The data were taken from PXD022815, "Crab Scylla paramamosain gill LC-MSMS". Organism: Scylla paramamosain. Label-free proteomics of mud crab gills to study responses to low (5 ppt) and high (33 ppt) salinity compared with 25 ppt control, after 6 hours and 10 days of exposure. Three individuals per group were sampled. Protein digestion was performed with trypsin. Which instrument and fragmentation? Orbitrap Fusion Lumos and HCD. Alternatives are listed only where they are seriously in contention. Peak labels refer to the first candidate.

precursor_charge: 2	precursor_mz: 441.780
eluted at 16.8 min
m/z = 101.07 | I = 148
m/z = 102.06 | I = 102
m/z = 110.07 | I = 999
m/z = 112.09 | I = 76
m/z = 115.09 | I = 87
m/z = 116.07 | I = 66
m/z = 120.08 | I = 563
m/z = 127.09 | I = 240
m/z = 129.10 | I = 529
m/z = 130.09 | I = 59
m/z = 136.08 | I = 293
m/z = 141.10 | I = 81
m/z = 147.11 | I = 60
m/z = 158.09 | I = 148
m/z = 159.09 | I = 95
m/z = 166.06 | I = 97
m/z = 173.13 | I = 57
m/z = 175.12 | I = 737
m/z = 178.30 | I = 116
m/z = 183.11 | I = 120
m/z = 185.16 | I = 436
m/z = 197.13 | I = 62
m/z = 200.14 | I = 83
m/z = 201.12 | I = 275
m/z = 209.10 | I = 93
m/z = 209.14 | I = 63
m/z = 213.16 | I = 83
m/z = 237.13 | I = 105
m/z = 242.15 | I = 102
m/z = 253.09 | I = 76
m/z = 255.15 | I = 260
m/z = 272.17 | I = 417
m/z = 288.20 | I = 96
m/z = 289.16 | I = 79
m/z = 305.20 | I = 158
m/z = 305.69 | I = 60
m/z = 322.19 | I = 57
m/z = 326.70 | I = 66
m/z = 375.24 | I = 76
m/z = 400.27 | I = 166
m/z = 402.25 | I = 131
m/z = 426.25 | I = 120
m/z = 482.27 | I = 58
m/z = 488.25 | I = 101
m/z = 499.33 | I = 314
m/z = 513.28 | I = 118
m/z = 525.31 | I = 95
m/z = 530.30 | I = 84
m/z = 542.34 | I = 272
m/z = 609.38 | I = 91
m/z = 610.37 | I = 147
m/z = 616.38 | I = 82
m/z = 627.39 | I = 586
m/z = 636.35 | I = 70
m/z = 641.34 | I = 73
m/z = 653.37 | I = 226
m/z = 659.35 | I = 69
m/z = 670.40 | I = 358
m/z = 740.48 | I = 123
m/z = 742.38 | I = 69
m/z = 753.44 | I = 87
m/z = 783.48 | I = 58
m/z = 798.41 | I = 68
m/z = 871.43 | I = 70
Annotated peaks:
101.07 → immonium Q
112.09 → immonium R-NH3
115.09 → a1
158.09 → y1-NH3
175.12 → y1
255.15 → y2-NH3
272.17 → y2
305.69 → y5-NH3++
400.27 → y3
499.33 → y4
610.37 → y5-NH3
627.39 → y5
740.48 → y6
Assignment: (carb)-VLQVKPR
Conf.: moderate, 75%
Not ruled out: VLQVK(carb)PR [very weak, 10%]; something unlisted [very weak, 15%]
Measured neutral mass: 881.545 Da